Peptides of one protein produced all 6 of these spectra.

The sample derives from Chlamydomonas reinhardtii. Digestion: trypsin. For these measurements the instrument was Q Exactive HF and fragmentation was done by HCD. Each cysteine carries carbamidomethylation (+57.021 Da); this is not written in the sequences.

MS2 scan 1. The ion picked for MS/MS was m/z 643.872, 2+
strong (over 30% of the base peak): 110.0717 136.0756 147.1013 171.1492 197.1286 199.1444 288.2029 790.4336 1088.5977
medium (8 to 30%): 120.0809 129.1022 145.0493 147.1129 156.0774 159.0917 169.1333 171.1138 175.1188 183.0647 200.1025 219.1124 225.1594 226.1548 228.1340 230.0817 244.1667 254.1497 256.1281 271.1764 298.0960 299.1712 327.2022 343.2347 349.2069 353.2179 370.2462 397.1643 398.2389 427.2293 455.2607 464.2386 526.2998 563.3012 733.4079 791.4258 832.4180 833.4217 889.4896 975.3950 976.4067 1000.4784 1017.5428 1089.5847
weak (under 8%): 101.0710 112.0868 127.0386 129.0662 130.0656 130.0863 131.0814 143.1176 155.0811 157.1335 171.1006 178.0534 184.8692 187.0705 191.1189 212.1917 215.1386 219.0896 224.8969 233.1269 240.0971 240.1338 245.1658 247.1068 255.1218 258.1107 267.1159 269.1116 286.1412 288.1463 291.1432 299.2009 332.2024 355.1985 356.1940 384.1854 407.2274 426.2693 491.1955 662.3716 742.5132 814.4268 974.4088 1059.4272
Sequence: VVAGAVGAVVDTTK 99%
Matched peaks: y1-18 129.1022, y1-17 130.0863, y1 147.1129, a2 171.1492, b2 199.1444, int(AGA) 200.1025, int(VAG) 228.1340, int(VAGA) 299.1712, b4 327.2022, y3 349.2069, a5 370.2462, b5 398.2389, y4 464.2386, y5 563.3012, y6 662.3716, y7 733.4079, y8 790.4336, y9 889.4896, y11 1017.5428, y12 1088.5977

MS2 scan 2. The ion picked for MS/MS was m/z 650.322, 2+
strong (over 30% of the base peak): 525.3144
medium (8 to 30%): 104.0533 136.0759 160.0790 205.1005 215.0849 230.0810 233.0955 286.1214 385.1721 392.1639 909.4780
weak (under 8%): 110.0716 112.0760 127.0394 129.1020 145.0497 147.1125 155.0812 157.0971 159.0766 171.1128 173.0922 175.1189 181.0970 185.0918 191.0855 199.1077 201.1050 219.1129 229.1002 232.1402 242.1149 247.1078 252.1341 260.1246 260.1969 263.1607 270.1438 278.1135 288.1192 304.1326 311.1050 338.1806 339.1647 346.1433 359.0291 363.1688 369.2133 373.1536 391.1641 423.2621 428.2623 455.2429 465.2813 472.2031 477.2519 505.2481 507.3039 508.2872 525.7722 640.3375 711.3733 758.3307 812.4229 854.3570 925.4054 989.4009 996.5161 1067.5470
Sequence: MTASPTADPPVGR 99%
Matched peaks: immonium M 104.0533, int(VG-28) 129.1020, int(TA-18) 155.0812, int(VG) 157.0971, int(AS) 159.0766, int(PT-28) 171.1128, int(TA) 173.0922, y1 175.1189, int(PT-18) 181.0970, int(SP) 185.0918, int(PT) 199.1077, a2 205.1005, b2-18 215.0849, y2 232.1402, b2 233.0955, int(TAS-18) 242.1149, int(PTA-18) 252.1341, int(TAS) 260.1246, int(PTA) 270.1438, b3-18 286.1214, int(TAD) 288.1192, b3 304.1326, a4 363.1688, b4-18 373.1536, int(PTAD) 385.1721, b4 391.1641, y4 428.2623, y9^2 455.2429, y5-17 508.2872, y5 525.3144, y6 640.3375, y7 711.3733, y8 812.4229, y9 909.4780, y10 996.5161, y11 1067.5470

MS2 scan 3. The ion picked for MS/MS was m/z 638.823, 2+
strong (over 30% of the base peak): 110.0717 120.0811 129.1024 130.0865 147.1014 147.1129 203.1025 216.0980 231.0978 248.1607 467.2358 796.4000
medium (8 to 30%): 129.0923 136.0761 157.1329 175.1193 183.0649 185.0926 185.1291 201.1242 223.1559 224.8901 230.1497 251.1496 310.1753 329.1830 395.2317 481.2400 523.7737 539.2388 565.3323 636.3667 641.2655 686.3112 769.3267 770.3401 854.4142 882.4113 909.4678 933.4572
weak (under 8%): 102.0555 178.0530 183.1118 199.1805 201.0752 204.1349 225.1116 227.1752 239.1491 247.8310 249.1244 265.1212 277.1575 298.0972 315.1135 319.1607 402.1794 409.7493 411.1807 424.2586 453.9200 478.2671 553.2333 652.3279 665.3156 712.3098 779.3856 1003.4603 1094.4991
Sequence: TELHCAGIFTK 99%
Matched peaks: immonium E 102.0555, immonium H 110.0717, immonium F 120.0811, y1-18 129.1024, y1-17 130.0865, y1 147.1129, a2 203.1025, int(LH-28) 223.1559, y2-18 230.1497, b2 231.0978, y2 248.1607, int(FT) 249.1244, int(LH) 251.1496, int(HC) 298.0972, y6-17^2 310.1753, y3 395.2317, int(CAGI) 402.1794, int(LHC) 411.1807, y8^2 467.2358, b4 481.2400, y9^2 523.7737, y5 565.3323, y6 636.3667, b5 641.2655, b6 712.3098, b7 769.3267, y7-17 779.3856, y7 796.4000, a8 854.4142, b8 882.4113, y8 933.4572

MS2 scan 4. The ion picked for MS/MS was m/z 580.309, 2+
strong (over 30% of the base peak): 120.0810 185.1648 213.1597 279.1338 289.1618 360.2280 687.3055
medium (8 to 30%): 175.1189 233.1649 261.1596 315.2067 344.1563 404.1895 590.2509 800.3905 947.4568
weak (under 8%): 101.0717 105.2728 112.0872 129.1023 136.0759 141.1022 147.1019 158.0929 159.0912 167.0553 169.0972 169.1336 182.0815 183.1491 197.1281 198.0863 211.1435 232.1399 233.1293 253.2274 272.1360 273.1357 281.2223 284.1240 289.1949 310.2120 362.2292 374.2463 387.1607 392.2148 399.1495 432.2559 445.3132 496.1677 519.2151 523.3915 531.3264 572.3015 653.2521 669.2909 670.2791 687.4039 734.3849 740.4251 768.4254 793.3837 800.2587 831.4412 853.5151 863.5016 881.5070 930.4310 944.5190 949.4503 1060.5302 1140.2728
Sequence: VLFLPADDNR 99%
Matched peaks: immonium R-17 112.0872, immonium F 120.0810, int(PA-28) 141.1022, y1-17 158.0929, int(PA) 169.0972, y1 175.1189, int(LP-28) 183.1491, a2 185.1648, int(LP) 211.1435, b2 213.1597, int(LF-28) 233.1649, int(LF) 261.1596, y2-17 272.1360, int(PAD) 284.1240, y2 289.1618, y6^2 344.1563, b3 360.2280, int(LFL) 374.2463, y3-17 387.1607, int(PADD) 399.1495, y3 404.1895, y4 519.2151, y5 590.2509, y6-18 669.2909, y6-17 670.2791, y6 687.3055, y7 800.3905, y8-17 930.4310, y8 947.4568

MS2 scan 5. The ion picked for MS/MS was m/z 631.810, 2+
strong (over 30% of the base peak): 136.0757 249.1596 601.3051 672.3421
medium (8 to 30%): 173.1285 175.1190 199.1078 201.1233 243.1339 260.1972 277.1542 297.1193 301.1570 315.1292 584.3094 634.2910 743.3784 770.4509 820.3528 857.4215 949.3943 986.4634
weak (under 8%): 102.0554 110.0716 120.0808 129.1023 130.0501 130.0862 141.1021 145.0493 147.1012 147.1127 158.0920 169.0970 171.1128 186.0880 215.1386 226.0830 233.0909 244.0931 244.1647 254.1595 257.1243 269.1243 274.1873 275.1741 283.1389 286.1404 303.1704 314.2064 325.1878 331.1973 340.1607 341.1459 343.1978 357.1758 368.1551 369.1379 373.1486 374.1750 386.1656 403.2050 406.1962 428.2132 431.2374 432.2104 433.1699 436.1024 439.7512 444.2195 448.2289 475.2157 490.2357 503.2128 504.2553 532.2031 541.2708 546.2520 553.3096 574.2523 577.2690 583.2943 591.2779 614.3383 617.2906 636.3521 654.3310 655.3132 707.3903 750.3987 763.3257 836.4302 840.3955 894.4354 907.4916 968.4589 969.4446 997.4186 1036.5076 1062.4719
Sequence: YLENAAPGGAGSR 99%
Matched peaks: immonium E 102.0554, immonium Y 136.0757, int(AP-28) 141.1021, y1-17 158.0920, int(AP) 169.0970, y1 175.1190, int(NA) 186.0880, int(LE-28) 215.1386, int(EN-18) 226.0830, int(LE) 243.1339, int(EN) 244.0931, a2 249.1596, int(NAA) 257.1243, b2 277.1542, int(APGG) 283.1389, int(ENA-18) 297.1193, y7^2 301.1570, int(ENA) 315.1292, int(PGGAG) 340.1607, int(LEN) 357.1758, int(ENAA) 386.1656, b3 406.1962, int(LENA) 428.2132, b4-17 503.2128, y6 504.2553, y12-18^2 541.2708, b5-17 574.2523, y7-18 583.2943, b5 591.2779, y7 601.3051, y8-18 654.3310, y8-17 655.3132, y8 672.3421, y9 743.3784, y10-17 840.3955, y10 857.4215, y11-18 968.4589, y11-17 969.4446, y11 986.4634
Probable co-eluting peptide: SLLEGEGSSGGGGR [z=2] - b2 201.1233, b3 314.2064, y5 403.2050, y6 490.2357, y7 577.2690, y8 634.2910, y10 820.3528, y11 949.3943

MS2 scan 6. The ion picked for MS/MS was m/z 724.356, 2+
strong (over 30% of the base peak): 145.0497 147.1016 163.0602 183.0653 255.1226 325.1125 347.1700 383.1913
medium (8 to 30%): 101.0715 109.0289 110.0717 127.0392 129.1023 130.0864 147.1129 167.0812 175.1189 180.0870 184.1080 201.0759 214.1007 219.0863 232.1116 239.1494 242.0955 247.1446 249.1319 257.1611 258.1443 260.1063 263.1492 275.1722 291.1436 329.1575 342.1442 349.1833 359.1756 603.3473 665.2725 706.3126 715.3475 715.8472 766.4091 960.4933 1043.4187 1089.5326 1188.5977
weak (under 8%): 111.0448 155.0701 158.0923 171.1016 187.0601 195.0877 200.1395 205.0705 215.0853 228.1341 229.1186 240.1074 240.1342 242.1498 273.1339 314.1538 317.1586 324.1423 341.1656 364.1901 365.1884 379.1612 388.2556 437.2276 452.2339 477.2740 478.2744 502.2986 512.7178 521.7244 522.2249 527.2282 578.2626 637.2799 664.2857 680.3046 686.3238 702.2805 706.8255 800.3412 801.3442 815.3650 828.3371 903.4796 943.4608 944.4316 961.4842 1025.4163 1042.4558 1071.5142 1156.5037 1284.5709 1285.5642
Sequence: QMVEGHYTNLQK 99%
Matched peaks: a1 101.0715, immonium H 110.0717, y1-18 129.1023, y1-17 130.0864, y1 147.1129, a2 232.1116, b2-18 242.0955, y2-18 257.1611, y2-17 258.1443, b2 260.1063, y2 275.1722, b3-18 341.1656, b3-17 342.1442, b3 359.1756, int(YTN) 379.1612, y3 388.2556, y7^2 452.2339, y4 502.2986, b9-18^2 521.7244, b9-18^2 M+1 522.2249, b5-18 527.2282, b10-18^2 578.2626, y5 603.3473, b6-18 664.2857, b6-17 665.2725, precursor-18^2 715.3475, precursor-17^2 715.8472, y6 766.4091, b7-17 828.3371, y8-17 943.4608, y8 960.4933, b9-17 1043.4187, y9-18 1071.5142, y9 1089.5326, b10-17 1156.5037, y10 1188.5977, b11-17 1284.5709, b11-17 M+1 1285.5642

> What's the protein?
MIR domain-containing protein (CHLRE_16g665450v5, A0A2K3CTW4).